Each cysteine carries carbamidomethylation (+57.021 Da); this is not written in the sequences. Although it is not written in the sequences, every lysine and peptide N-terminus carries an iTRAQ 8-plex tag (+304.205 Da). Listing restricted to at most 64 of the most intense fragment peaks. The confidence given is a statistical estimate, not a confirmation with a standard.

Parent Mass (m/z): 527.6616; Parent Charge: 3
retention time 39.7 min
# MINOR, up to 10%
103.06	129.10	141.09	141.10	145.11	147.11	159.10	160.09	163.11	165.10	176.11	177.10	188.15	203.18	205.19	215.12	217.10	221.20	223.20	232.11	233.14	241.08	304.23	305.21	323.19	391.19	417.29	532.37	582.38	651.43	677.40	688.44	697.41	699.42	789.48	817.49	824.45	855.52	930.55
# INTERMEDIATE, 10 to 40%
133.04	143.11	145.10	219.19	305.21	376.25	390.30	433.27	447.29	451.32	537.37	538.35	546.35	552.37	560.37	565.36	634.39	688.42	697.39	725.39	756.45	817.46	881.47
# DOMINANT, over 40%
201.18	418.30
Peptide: AALQELLSK
Confidence: 0.99
Next best: nothing close
PTMs: only the fixed ones | Elemental formula: C57[13C]14H125N17[15N]2O20 | Theoretical neutral mass: 1579.9759 Da | Precursor mass error: -8.1 ppm | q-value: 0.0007 | Residues the ladder does not order: none
Peak labels: tag ion at 305.21 | b1 at 376.25 | b2 at 447.29 | y1 at 451.32 | a3 at 532.37 | y2 at 538.35 | b3 at 560.37 | y3 at 651.43 | b4 at 688.44 | b5 at 817.46 | b6 at 930.55

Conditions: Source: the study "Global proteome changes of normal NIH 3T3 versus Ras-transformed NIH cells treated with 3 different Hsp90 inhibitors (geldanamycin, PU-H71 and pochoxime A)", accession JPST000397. Source species: Mus musculus. The peptides come from proteins digested with trypsin. Instrument of acquisition: TripleTOF 5600.